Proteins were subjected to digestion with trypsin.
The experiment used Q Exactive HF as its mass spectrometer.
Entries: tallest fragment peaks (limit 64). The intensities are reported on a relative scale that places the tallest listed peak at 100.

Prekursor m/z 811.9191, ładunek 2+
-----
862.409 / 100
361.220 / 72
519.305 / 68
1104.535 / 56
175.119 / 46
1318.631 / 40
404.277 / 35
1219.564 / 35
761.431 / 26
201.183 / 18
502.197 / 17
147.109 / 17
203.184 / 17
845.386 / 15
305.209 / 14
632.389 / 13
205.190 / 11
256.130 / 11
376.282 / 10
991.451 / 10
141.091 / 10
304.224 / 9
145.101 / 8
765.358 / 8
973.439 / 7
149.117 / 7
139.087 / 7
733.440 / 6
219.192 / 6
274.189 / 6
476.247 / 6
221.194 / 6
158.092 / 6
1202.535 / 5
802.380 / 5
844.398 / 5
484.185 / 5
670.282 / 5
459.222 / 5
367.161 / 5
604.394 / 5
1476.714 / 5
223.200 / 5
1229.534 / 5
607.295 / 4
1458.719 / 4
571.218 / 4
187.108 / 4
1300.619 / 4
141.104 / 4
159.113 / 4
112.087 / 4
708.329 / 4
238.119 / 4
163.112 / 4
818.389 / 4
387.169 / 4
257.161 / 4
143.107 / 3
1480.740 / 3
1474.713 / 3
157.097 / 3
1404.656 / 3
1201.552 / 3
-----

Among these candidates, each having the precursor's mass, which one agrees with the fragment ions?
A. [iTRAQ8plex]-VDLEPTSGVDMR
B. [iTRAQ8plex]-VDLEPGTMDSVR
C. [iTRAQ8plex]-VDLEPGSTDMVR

B.

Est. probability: 99%
Fragment matches:
112.087 immonium R-NH3
158.092 y1-NH3
159.113 internal SV-CO
175.119 y1
187.108 internal SV
238.119 internal PGT-H2O
256.130 internal PGT
257.161 y2-NH3
274.189 y2
361.220 y3
376.282 a1
387.169 internal PGTM
404.277 b1
459.222 y4-NH3
476.247 y4
502.197 internal PGTMD
519.305 b2
604.394 a3
607.295 y5
632.389 b3
708.329 y6
733.440 a4
761.431 b4
765.358 y7
844.398 y8-H2O
845.386 y8-NH3
862.409 y8
973.439 y9-H2O
991.451 y9
1104.535 y10
1201.552 y11-H2O
1202.535 y11-NH3
1219.564 y11